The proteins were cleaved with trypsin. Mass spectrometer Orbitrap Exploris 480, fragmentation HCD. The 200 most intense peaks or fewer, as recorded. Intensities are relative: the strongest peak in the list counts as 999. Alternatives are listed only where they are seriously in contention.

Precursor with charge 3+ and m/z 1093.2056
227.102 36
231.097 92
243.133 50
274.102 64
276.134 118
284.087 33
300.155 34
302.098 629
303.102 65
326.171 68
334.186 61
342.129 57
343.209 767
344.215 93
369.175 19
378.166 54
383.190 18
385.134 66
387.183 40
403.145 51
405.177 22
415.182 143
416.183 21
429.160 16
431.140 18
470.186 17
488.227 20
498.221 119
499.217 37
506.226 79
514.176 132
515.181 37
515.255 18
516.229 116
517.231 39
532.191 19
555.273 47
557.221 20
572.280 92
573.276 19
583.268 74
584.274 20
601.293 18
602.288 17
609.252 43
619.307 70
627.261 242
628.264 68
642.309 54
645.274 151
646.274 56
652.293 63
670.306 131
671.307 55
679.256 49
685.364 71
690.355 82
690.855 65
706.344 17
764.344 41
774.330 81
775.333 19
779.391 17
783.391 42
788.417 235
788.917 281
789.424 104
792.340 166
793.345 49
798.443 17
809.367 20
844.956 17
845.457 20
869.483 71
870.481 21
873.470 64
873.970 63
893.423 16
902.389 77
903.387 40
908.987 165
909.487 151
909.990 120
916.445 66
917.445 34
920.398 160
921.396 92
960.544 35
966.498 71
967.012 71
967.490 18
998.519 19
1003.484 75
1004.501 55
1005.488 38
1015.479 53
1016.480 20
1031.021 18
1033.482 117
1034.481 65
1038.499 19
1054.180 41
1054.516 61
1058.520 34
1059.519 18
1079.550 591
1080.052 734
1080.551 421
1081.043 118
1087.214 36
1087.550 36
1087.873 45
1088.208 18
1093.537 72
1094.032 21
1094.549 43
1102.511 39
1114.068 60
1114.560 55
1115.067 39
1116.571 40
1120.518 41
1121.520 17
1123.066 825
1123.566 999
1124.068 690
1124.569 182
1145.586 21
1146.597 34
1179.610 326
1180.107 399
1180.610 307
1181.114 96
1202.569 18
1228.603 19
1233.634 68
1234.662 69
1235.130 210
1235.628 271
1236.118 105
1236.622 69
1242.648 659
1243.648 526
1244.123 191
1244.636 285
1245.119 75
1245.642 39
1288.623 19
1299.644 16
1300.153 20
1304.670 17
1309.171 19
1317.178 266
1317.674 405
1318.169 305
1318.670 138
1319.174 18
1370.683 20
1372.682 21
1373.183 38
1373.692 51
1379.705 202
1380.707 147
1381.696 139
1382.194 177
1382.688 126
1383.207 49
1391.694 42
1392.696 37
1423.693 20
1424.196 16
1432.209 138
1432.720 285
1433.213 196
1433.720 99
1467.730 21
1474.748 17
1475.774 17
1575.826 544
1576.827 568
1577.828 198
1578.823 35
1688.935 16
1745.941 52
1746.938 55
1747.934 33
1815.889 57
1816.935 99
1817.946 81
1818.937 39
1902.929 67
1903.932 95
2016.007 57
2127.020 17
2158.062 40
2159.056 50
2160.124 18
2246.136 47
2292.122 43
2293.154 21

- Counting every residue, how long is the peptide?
  Peptide length = 31 residues.

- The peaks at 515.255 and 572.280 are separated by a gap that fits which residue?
  Measured gap 57.025 versus residue mass 57.021: a match to glycine (G).

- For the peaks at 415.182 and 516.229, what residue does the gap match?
  It works out to 101.047, which fits threonine (T) (residue mass 101.048).

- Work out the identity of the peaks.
  m/z 227.102: internal-PE
m/z 231.097: internal-TE
m/z 243.133: internal-EI
m/z 274.102: a3
m/z 276.134: internal-FQ
m/z 284.087: b3-H2O
m/z 300.155: internal-GEI
m/z 302.098: b3
m/z 303.102: b3 M+1
m/z 334.186: internal-PVH
m/z 342.129: internal-PED
m/z 343.209: y3
m/z 344.215: y3 M+1
m/z 378.166: internal-TEF
m/z 405.177: internal-EFQ
m/z 415.182: b4
m/z 416.183: b4 M+1
m/z 429.160: internal-SPED
m/z 470.186: internal-PEDAG
m/z 498.221: b5-H2O
m/z 506.226: internal-TEFQ
m/z 515.255: y5
m/z 516.229: b5
m/z 517.231: b5 M+1
m/z 572.280: y6
m/z 583.268: internal-PEDAGL
m/z 584.274: internal-PEDAGL M+1
m/z 627.261: b6-H2O
m/z 628.264: b6-H2O M+1
m/z 645.274: b6
m/z 646.274: b6 M+1
m/z 685.364: y7
m/z 690.355: y13++
m/z 690.855: y13++ M+1
m/z 764.344: a7
m/z 774.330: b7-H2O
m/z 775.333: b7-H2O M+1
m/z 788.417: y15++
m/z 788.917: y15++ M+1
m/z 789.424: y15++ M+2
m/z 792.340: b7
m/z 793.345: b7 M+1
m/z 798.443: y8
m/z 844.956: y16++
m/z 845.457: y16++ M+1
m/z 869.483: y9
m/z 870.481: y9 M+1
m/z 873.470: y17++
m/z 873.970: y17++ M+1
m/z 902.389: b8-H2O
m/z 903.387: b8-H2O M+1
m/z 908.987: y18++
m/z 909.487: y18++ M+1
m/z 909.990: y18++ M+2
m/z 920.398: b8
m/z 921.396: b8 M+1
m/z 966.498: y19++
m/z 998.519: y10
m/z 1005.488: a9
m/z 1015.479: b9-H2O
m/z 1016.480: b9-H2O M+1
m/z 1031.021: y20++
m/z 1033.482: b9
m/z 1034.481: b9 M+1
m/z 1079.550: y21++
m/z 1080.052: y21++ M+1
m/z 1080.551: y21++ M+2
m/z 1081.043: y21++ M+3
m/z 1102.511: b10-H2O
m/z 1114.068: y22-H2O++
m/z 1114.560: y22-H2O++ M+1
m/z 1115.067: y22-H2O++ M+2
m/z 1120.518: b10
m/z 1121.520: b10 M+1
m/z 1123.066: y22++
m/z 1123.566: y22++ M+1
m/z 1124.068: y22++ M+2
m/z 1124.569: y22++ M+3
m/z 1145.586: y11
m/z 1179.610: y23++
m/z 1180.107: y23++ M+1
m/z 1180.610: y23++ M+2
m/z 1181.114: y23++ M+3
m/z 1235.130: y24-NH3++
m/z 1235.628: y24-NH3++ M+1
m/z 1242.648: y12
m/z 1243.648: y12 M+1
m/z 1288.623: b24-NH3++
m/z 1317.178: y25++
m/z 1317.674: y25++ M+1
m/z 1318.169: y25++ M+2
m/z 1318.670: y25++ M+3
m/z 1372.682: y26-H2O++
m/z 1373.183: y26-H2O++ M+1
m/z 1373.692: y26-H2O++ M+2
m/z 1379.705: y13
m/z 1380.707: y13 M+1
m/z 1423.693: y27-NH3++
m/z 1424.196: y27-NH3++ M+1
m/z 1432.209: y27++
m/z 1432.720: y27++ M+1
m/z 1433.213: y27++ M+2
m/z 1433.720: y27++ M+3
m/z 1575.826: y15
m/z 1576.827: y15 M+1
m/z 1577.828: y15 M+2
m/z 1578.823: y15 M+3
m/z 1745.941: y17
m/z 1746.938: y17 M+1
m/z 1747.934: y17 M+2

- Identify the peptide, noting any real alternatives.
  DGEITEFQISPEDAGLPVHPFEAILGGDPAR [99%]